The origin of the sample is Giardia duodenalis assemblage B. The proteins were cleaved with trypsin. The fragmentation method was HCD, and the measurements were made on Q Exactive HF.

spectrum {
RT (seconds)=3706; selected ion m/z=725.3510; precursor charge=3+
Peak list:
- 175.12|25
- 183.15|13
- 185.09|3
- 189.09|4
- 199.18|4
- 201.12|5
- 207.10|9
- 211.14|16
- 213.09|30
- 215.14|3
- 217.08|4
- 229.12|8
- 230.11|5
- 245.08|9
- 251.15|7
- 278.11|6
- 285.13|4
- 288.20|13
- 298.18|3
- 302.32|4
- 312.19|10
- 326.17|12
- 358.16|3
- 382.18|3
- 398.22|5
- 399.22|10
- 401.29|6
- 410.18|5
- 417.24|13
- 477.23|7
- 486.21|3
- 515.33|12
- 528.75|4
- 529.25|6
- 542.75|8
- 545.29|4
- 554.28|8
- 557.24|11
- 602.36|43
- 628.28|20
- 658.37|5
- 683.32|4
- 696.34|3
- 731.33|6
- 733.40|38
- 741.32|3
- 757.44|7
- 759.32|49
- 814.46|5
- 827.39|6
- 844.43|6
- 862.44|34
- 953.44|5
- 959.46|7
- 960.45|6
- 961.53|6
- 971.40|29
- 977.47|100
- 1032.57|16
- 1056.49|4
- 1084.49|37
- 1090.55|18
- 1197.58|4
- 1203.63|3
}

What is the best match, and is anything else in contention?
GSQHFAMPDLIDEMSNLIR
P(correct): 0.99
Lower-ranked matches: none found

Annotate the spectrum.
  977.47 y(8)
  759.32 b(7)
  602.36 y(5)
  733.40 y(6)
  1084.49 b(10)
  862.44 y(7)
  213.09 internal PD
  971.40 b(9)
  175.12 y(1)
  628.28 b(6)
  1090.55 y(9)
  288.20 y(2)
  326.17 internal PDL
  515.33 y(4)
  557.24 b(5)
  245.08 internal DE
  554.28 internal PDLID
  229.12 internal DL
  542.75 b(10)(2+)
  959.46 y(8)-18
  960.45 y(8)-17
  529.25 a(5)
  731.33 a(7)
  401.29 y(3)
  410.18 b(4)
  201.12 internal DL-28
  1197.58 b(11)
  683.32 internal PDLIDE
  1056.49 a(10)
  217.08 internal DE-28
  285.13 internal HF
  382.18 a(4)
  486.21 b(9)(2+)
  358.16 internal IDE
  741.32 b(7)-18
  1203.63 y(10)
  185.09 internal PD-28

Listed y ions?
y1, y2, y3, y4, y5, y6, y7, y8, y9 and y10.

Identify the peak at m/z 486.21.
mz=486.21; ion=b(9)(2+); description=the first 9 residues (GSQHFAMPD), charge 2+

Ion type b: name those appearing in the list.
b4, b5, b6, b7, b9, b10 and b11.